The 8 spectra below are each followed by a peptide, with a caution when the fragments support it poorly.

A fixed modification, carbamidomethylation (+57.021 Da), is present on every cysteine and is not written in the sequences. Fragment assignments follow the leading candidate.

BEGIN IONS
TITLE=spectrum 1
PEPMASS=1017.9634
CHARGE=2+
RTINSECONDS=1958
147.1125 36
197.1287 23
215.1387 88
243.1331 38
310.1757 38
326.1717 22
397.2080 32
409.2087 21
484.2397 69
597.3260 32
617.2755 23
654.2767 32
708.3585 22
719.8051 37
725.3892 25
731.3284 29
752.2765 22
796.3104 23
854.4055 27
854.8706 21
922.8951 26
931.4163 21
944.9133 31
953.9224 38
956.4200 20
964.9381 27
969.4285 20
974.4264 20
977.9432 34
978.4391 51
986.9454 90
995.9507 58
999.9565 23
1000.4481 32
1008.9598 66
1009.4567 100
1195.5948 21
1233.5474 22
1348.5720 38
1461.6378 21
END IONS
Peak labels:
* 147.1125 = y1 +K
* 310.1757 = y2 +Y
* 397.2080 = y3 +S
* 484.2397 = y4 +S
* 597.3260 = y5 +I
* 725.3892 = y6 +Q
* 1233.5474 = y10
* 617.2755 = y10++
* 1348.5720 = y11 +D
* 1461.6378 = y12 +I
* 731.3284 = y12++
* 243.1331 = b2 +EL
* 708.3585 = y6-NH3
* 944.9133 = y16-NH3++
* 326.1717 = b3-H2O
* 215.1387 = a2
* 1008.9598 = precursor-H2O++
* 1009.4567 = precursor-NH3++
Candidate: ELTTEIDNNIEQISSYK, carrying a calcium ion in place of two protons (+37.947 Da) at an undetermined site - fairly confident
Source protein: Keratin, type I cytoskeletal 10 (KRT10, P13645)
Taxon: Homo sapiens

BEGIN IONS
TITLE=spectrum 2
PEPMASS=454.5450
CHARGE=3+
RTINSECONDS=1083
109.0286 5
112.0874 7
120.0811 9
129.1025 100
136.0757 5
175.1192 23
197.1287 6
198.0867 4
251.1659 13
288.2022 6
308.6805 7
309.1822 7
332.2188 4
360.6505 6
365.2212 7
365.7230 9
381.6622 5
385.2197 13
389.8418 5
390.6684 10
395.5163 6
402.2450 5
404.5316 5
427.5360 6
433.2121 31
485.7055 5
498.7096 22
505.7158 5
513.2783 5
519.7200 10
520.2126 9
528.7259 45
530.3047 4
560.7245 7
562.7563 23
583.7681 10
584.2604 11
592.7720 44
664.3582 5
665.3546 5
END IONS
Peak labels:
* 175.1192 = y1 +R
* 288.2022 = y2 +L
* 402.2450 = y3 +N
* 530.3047 = y4 +Q
* 560.7245 = y8++
* 385.2197 = y3-NH3
* 513.2783 = y4-NH3
* 528.7259 = y8-CH4SO++
* 433.2121 = precursor-CH4SO+++
* 112.0874 = R-NH3 immonium
* 120.0811 = F immonium
Candidate: IKFEM(ox)EQNLR with a calcium ion in place of two protons (+37.947 Da); the site is not settled - tentative

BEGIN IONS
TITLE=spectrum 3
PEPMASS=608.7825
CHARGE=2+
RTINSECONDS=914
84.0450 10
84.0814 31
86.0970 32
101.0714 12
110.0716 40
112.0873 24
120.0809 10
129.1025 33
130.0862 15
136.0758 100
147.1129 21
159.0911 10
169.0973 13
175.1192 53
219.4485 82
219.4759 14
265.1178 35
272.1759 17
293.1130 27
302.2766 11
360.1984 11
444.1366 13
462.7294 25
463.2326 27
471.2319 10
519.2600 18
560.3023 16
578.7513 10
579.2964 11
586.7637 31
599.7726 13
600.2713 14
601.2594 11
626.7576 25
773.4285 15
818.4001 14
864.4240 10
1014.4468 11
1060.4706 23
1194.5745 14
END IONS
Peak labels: nothing assigned
Candidate: unidentified

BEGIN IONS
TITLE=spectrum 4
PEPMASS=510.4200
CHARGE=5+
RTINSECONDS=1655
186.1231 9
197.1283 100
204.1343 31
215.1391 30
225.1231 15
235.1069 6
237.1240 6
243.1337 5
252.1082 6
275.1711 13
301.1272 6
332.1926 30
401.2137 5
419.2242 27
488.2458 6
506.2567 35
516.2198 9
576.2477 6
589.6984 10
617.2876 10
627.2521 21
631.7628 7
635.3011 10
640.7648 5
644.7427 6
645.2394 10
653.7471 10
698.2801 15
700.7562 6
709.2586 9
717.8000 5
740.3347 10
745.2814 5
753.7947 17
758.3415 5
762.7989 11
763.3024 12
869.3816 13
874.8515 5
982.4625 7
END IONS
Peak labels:
* 204.1343 = y2 +GK
* 275.1711 = y3 +A
* 332.1926 = y4 +G
* 419.2242 = y5 +S
* 506.2567 = y6 +S
* 635.3011 = y7 +E
* 653.7471 = y13++
* 243.1337 = b2 +EI
* 186.1231 = y2-H2O
* 401.2137 = y5-H2O
* 488.2458 = y6-H2O
* 617.2876 = y7-H2O
* 644.7427 = y13-H2O++
* 645.2394 = y13-NH3++
* 709.2586 = y14-H2O++
* 225.1231 = b2-H2O
* 869.3816 = b7-H2O
* 982.4625 = b8-H2O
* 874.8515 = b15-H2O++
* 215.1391 = a2
* 252.1082 = int HN
* 301.1272 = int YH
* 516.2198 = int TYHN
Candidate: EIETYHNLLEGGQEDFESSGAGK plus a calcium ion in place of two protons (+37.947 Da), site not determined - tentative

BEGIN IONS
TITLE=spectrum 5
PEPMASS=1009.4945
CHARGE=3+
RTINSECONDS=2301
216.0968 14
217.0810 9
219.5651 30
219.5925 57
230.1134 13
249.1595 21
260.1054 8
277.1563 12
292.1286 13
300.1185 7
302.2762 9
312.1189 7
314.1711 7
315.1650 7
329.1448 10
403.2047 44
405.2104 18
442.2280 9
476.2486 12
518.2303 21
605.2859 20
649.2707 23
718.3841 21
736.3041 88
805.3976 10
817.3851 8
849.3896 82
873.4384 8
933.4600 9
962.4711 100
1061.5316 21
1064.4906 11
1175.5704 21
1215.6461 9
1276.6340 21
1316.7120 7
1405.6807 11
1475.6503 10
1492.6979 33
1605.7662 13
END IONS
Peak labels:
* 403.2047 = y3 +NNR
* 518.2303 = y4 +D
* 649.2707 = y5 +M
* 736.3041 = y6 +S
* 849.3896 = y7 +L
* 962.4711 = y8 +I
* 1061.5316 = y9 +V
* 1175.5704 = y10 +N
* 1276.6340 = y11 +T
* 1405.6807 = y12 +E
* 1492.6979 = y13 +S
* 1605.7662 = y14 +I
* 277.1563 = b2 +LY
* 405.2104 = b3 +Q
* 476.2486 = b4 +A
* 605.2859 = b5 +E
* 718.3841 = b6 +L
* 805.3976 = b7 +S
* 933.4600 = b8 +Q
* 1064.4906 = b9 +M
* 1475.6503 = y13-NH3
* 249.1595 = a2
* 216.0968 = int SQ
* 217.0810 = int SE
* 230.1134 = int QT
* 260.1054 = int QM
* 292.1286 = int YQ
* 314.1711 = int AEL
* 315.1650 = int TNV
* 329.1448 = int QAE
* 442.2280 = int QAEL
Candidate: LYQAELSQMQTQISETNVILSMDNNR - confident
Modifications: none
Elemental formula: C126H208N36O46S2
Mass error: +4.4 ppm
Source protein: Keratin, type II cytoskeletal 1 (KRT1, P04264)
Taxon: Homo sapiens
Termini: one end was not made by the enzyme

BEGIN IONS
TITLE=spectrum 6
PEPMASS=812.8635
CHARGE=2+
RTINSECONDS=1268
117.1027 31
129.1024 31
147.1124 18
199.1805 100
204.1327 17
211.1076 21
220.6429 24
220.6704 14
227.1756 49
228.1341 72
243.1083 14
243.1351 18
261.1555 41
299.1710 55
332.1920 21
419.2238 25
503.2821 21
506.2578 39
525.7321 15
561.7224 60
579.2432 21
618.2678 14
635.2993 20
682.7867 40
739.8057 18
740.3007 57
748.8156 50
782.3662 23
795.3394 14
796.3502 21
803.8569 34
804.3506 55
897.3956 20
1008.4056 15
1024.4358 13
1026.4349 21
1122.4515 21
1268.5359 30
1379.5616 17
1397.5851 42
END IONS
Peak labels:
* 147.1124 = y1 +K
* 261.1555 = y2 +N
* 503.2821 = y4 +LE
* 1397.5851 = y12
* 228.1341 = b2 +VQ
* 299.1710 = b3 +A
* 1122.4515 = b10
* 129.1024 = y1-H2O
* 211.1076 = b2-NH3
* 803.8569 = precursor-H2O++
* 804.3506 = precursor-NH3++
Candidate: VQALEEANNDLENK, carrying a potassium ion in place of a proton (+37.956 Da) at an undetermined site - tentative

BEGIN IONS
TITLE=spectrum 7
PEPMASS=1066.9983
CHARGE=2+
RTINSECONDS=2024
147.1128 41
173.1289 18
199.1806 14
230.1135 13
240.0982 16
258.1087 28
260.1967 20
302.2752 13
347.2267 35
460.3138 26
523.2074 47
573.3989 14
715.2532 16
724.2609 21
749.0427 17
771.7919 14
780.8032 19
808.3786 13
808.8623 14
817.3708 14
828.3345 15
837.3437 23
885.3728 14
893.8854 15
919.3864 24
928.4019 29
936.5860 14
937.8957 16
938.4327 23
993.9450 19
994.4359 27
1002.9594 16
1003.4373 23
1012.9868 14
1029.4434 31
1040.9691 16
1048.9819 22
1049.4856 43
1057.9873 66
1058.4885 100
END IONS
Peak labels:
* 147.1128 = y1 +K
* 260.1967 = y2 +I
* 347.2267 = y3 +S
* 460.3138 = y4 +L
* 573.3989 = y5 +L
* 936.5860 = y8 +YSL
* 938.4327 = y15++
* 1002.9594 = y16++ +E
* 258.1087 = b2 +QE
* 993.9450 = y16-H2O++
* 994.4359 = y16-NH3++
* 240.0982 = b2-H2O
* 230.1135 = a2
* 1057.9873 = precursor-H2O++
* 1058.4885 = precursor-NH3++
Candidate: QEIECQNQEYSLLLSIK + a calcium ion in place of two protons (+37.947 Da) (site open) - fairly confident
Source protein: Keratin, type I cytoskeletal 9 (KRT9, P35527)
Taxon: Homo sapiens

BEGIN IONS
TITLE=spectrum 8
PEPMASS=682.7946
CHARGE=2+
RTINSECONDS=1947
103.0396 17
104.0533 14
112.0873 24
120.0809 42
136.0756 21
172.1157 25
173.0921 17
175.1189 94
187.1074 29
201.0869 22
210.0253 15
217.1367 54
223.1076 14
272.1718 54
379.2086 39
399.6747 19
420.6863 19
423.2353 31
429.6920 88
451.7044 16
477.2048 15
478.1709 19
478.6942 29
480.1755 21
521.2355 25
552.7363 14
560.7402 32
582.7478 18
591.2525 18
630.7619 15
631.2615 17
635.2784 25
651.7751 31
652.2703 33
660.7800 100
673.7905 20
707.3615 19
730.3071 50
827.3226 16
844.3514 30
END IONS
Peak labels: nothing assigned
Candidate: unknown

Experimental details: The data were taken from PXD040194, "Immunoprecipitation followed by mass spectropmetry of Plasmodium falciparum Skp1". Source species: Plasmodium falciparum 3D7. Enzyme: trypsin. Which instrument and fragmentation? Q Exactive HF and HCD.